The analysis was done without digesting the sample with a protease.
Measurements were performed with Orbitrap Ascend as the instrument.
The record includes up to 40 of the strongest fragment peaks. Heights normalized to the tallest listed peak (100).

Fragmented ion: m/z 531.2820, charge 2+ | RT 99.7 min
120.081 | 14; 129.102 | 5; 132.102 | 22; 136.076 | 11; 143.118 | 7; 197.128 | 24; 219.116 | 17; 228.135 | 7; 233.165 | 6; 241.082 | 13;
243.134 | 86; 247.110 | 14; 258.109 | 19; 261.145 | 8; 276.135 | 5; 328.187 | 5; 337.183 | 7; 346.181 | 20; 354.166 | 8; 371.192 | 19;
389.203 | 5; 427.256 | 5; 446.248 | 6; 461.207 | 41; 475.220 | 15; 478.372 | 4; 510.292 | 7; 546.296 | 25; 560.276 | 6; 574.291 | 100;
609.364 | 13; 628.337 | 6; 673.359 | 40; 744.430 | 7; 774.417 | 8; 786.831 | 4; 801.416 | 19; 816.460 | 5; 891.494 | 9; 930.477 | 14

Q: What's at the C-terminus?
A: Leucine or isoleucine, L/I.

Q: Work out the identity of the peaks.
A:
* 132.102 = y1
* 219.116 = a2
* 228.135 = int. VQ
* 243.134 = y2-18
* 247.110 = b2
* 258.109 = int. QE
* 261.145 = y2
* 328.187 = int. VDI
* 346.181 = b3
* 371.192 = y3-18
* 389.203 = y3
* 427.256 = int. VVDI
* 461.207 = b4
* 510.292 = b5-64
* 546.296 = a5
* 574.291 = b5
* 609.364 = b6-64
* 673.359 = b6
* 801.416 = b7

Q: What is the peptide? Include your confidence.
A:
- M(ox)VVDIVQEL [0.99]

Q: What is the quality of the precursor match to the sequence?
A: With a calculated m/z of 531.2810, the error comes to +1.9 ppm.

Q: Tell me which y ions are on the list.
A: y1, y2 and y3.

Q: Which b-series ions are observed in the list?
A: b2, b3, b4, b5, b6 and b7.